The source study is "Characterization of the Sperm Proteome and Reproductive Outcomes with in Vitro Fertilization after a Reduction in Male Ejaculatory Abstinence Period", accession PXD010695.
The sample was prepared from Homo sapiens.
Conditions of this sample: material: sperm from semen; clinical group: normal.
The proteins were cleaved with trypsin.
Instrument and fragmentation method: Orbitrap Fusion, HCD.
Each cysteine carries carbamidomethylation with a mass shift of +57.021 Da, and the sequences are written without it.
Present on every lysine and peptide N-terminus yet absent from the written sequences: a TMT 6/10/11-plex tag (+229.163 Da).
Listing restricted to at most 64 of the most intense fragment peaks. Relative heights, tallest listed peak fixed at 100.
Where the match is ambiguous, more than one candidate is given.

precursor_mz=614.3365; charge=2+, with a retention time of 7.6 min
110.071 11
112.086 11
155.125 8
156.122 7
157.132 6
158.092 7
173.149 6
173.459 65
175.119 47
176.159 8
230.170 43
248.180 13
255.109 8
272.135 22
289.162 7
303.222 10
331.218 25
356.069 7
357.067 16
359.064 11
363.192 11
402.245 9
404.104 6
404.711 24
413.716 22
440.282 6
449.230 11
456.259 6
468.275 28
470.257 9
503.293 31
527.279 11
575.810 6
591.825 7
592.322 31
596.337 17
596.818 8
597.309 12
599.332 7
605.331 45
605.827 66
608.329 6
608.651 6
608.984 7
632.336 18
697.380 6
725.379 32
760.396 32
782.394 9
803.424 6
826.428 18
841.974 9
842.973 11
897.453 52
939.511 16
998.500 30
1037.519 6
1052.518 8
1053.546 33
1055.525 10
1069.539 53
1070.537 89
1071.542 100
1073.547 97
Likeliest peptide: THQETLNR
Estimated probability: 0.99
Also possible: nothing close
Elemental formula: C48[13C]4H87N16[15N]O17
Precursor mass error: +1.1 ppm
Intensity explained: 50%
Bonds covered: 7 of 7
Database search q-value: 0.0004
Protein's organism: Homo sapiens
Measured neutral mass: 1226.658 Da
Residues the ladder does not order: none
Assignments:
mz,ion
110.07,immonium H
112.09,immonium R-NH3
158.09,y(1)-NH3
175.12,y(1)
230.17,intact tag
272.14,y(2)-NH3
289.16,y(2)
303.22,a(1)
331.22,b(1)
363.19,b(4)++
402.25,y(3)
404.71,b(5)-H2O++
413.72,b(5)++
440.28,a(2)
449.23,y(7)++
468.28,b(2)
470.26,b(6)++
503.29,y(4)
527.28,b(7)++
596.34,b(3)
605.33,precursor-H2O++
605.83,precursor-NH3++
632.34,y(5)
697.38,a(4)
725.38,b(4)
760.40,y(6)
826.43,b(5)
897.45,y(7)
939.51,b(6)
1053.55,b(7)